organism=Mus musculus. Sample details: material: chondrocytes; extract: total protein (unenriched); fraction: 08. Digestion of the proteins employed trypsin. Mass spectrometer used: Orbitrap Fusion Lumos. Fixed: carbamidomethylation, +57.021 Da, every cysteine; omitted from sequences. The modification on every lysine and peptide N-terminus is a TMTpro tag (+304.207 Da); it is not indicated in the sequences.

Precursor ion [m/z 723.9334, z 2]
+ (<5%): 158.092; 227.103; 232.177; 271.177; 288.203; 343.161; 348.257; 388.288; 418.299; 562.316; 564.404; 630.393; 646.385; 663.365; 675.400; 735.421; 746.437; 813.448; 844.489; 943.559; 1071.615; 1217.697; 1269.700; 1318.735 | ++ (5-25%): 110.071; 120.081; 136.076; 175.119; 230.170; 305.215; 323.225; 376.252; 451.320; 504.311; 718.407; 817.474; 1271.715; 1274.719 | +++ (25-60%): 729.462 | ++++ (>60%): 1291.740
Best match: AQVDVLSAALR
How sure: high
Theoretical neutral mass: 1445.8527 Da; Precursor mass error: -0.3 ppm; Intensity explained: 35%; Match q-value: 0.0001; Source protein: Serine/threonine-protein phosphatase 4 regulatory subunit 1 (Ppp4r1, Q8K2V1); Stretches of unproven order: L6-A9
Fragment annotation:
158.092	y1-NH3
175.119	y1
271.177	y2-NH3
288.203	y2
305.215	cleaved tag
343.161	internal QVD
348.257	a1
376.252	b1
504.311	b2
630.393	y6
718.407	b4
729.462	y7
817.474	b5
844.489	y8
943.559	y9
1071.615	y10